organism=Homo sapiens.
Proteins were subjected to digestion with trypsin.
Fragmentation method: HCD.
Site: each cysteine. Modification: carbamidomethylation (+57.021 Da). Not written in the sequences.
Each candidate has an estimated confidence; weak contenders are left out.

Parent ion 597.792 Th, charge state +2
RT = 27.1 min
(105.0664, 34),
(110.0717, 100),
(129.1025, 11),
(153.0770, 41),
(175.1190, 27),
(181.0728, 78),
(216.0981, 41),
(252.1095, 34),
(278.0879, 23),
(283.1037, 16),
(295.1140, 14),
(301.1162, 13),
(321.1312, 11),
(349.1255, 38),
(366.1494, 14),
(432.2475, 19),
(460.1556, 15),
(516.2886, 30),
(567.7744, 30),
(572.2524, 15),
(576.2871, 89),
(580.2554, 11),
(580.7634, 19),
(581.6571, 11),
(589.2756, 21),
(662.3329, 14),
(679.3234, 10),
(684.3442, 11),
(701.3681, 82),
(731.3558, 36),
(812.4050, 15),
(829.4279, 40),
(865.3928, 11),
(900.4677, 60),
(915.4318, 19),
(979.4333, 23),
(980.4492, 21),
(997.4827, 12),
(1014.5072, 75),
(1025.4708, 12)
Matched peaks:
  175.12 y1 +R
  516.29 y5
  701.37 y7 +GQ
  829.43 y8 +Q
  900.47 y9 +A
  1014.51 y10 +N
  181.07 b1 +(+43.01)-H
  295.11 b2 +N
  366.15 b3 +A
  684.34 y7-NH3
  812.41 y8-NH3
  997.48 y10-NH3
  278.09 b2-NH3
  349.13 b3-NH3
  153.08 a1
  589.28 p-NH3++
  110.07 imm(H)
Proposed sequence: (+43.01)-HNAQGQGNGLR (prob. 0.99)
Monoisotopic mass: 1193.5650 Da
Cleavages seen: 6 of 10
Organism: Homo sapiens
Observed mass: 1193.569 Da
Stretches of unproven order: G5-Q6, G7-L10